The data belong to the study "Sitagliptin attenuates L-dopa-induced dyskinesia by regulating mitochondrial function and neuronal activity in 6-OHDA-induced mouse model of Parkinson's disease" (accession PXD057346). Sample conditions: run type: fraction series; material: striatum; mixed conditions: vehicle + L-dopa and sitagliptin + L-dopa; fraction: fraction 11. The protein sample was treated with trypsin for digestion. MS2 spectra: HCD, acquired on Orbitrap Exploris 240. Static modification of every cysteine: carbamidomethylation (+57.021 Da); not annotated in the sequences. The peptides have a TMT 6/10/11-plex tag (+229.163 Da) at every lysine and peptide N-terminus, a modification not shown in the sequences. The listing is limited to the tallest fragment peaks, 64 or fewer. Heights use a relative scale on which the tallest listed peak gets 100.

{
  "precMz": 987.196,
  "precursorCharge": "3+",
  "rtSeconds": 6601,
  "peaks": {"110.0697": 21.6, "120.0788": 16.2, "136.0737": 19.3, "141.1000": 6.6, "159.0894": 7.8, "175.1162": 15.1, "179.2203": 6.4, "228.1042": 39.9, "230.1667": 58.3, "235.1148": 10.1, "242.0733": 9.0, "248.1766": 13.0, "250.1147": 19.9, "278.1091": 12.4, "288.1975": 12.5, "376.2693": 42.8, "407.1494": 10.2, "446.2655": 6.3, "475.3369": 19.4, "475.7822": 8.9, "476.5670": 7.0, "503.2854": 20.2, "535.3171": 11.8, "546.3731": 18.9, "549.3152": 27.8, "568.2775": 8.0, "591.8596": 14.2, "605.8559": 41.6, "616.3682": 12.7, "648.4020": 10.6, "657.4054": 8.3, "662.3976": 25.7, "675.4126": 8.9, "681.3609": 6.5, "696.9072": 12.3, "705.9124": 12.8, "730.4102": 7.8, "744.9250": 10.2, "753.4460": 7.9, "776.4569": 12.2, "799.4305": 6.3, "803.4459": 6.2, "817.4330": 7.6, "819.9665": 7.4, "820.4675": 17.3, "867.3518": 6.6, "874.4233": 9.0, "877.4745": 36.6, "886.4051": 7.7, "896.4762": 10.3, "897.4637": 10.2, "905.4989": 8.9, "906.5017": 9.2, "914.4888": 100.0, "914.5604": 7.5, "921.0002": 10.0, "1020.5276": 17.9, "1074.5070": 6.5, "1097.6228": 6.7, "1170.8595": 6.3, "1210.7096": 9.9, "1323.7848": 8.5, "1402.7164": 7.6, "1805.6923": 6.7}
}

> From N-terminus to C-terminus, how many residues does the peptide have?
20 residues.

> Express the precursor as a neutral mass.
By the relation M = (m/z − 1.00728) × 3, M is 2958.566 Da.

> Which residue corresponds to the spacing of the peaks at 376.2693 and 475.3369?
Between the peaks lies a gap of 99.0676, matching valine (V), for which the residue mass is 99.0684.

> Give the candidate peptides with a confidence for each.
SFKEFLLSLDDSVDETEAVK
Conf.: high

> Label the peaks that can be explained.
  120.0788 immonium F
  230.1667 intact tag
  376.2693 y1
  475.3369 y2
  475.7822 b4^2+
  546.3731 y3
  549.3152 b5^2+
  605.8559 b6^2+
  657.4054 y4-H2O
  662.3976 b7^2+
  675.4126 y4
  696.9072 b8-H2O^2+
  705.9124 b8^2+
  753.4460 b9-H2O^2+
  776.4569 y5
  819.9665 b10^2+
  877.4745 b11^2+
  905.4989 y6
  906.5017 y6 isotope
  921.0002 b12^2+
  1020.5276 y7
  1097.6228 b5
  1210.7096 b6
  1323.7848 b7